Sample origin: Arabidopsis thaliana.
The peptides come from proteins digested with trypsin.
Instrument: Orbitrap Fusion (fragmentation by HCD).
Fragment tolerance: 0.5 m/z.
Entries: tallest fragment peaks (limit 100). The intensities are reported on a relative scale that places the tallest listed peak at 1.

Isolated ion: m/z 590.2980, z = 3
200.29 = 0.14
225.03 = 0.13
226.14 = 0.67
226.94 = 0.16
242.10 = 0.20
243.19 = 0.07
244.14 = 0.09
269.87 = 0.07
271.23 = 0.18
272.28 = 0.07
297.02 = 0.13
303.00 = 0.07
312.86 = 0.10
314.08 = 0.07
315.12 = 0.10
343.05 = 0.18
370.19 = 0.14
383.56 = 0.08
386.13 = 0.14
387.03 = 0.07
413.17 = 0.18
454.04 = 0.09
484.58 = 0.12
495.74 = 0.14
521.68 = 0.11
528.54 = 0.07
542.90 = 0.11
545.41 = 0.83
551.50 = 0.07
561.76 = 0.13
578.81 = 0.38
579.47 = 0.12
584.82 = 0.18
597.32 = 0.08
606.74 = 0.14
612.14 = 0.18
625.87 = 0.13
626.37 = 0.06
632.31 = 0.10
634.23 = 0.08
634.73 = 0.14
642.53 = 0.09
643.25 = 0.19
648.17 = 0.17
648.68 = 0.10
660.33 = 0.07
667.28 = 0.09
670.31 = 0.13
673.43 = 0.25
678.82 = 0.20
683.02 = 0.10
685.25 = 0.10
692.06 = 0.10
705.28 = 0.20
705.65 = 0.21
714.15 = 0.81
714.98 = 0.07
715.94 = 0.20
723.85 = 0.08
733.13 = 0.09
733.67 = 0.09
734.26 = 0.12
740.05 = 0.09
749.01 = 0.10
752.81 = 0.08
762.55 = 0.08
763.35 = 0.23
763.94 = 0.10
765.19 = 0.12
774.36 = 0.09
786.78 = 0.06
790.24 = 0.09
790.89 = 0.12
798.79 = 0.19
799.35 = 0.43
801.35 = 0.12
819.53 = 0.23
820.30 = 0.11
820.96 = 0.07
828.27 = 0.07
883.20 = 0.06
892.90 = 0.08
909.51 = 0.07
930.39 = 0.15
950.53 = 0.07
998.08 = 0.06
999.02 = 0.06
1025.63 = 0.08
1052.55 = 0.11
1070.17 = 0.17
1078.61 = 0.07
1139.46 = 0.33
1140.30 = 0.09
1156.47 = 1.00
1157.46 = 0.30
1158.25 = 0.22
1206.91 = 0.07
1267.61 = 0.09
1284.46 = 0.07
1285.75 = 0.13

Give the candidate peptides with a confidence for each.
* ATAVAAKPEEQKPNSNN	0.99

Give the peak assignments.
545.41 y5
673.43 y6
801.35 y7
930.39 y8
1156.47 y10
578.81 y10^2
1284.46 y11
678.82 y12^2
714.15 y13^2
763.35 y14^2
799.35 y15^2
244.14 b3
343.05 b4
226.14 b3-H2O
950.53 b10-H2O
1078.61 b11-H2O
1157.46 y10 iso1